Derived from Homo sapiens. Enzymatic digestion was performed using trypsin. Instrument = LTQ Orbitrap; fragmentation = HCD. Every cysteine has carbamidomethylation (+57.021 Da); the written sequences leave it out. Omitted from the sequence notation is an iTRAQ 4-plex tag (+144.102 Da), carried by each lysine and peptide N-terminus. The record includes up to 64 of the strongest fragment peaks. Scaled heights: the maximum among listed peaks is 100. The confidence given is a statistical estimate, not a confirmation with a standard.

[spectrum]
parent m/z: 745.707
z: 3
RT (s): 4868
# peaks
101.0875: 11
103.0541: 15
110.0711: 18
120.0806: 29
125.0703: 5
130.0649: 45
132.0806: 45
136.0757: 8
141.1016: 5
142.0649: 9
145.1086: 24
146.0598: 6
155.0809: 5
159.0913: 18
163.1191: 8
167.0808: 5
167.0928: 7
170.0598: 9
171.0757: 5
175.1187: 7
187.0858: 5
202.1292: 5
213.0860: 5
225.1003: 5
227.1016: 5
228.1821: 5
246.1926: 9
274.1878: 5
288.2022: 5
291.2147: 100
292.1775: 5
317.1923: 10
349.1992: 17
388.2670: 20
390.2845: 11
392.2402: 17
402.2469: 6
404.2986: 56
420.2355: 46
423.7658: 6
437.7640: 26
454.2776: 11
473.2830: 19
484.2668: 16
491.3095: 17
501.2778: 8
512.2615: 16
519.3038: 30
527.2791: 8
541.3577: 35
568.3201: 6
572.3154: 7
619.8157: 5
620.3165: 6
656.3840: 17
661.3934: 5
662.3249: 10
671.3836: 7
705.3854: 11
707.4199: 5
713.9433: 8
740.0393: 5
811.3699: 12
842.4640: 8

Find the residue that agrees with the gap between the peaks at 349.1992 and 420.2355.
The gap amounts to 71.0363; the matching residue is alanine (A) at residue mass 71.0371.

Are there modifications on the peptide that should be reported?
No, none to report.

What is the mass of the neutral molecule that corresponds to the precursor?
2234.099 Da, which is the difference m/z − 1.00728 multiplied by 3.

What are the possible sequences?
{"FGAVWTGDNTAEWDHLK": "firm"}

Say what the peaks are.
y1 291.21
y2 404.30
b3 420.24
y3 541.36
b4 519.30
immonium F 120.08
cleaved tag 145.11
immonium W 159.09
immonium H 110.07
y4 656.38
a3 392.24
b2 349.20
a4 491.31
b5 705.39
y5 842.46
y9-18(2+) 620.32
b1 292.18
y1-17 274.19

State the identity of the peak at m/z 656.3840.
The signal at m/z 656.3840 is annotated y4: the last 4 residues (DHLK), charge 1+.

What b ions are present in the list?
b1, b2, b3, b4 and b5.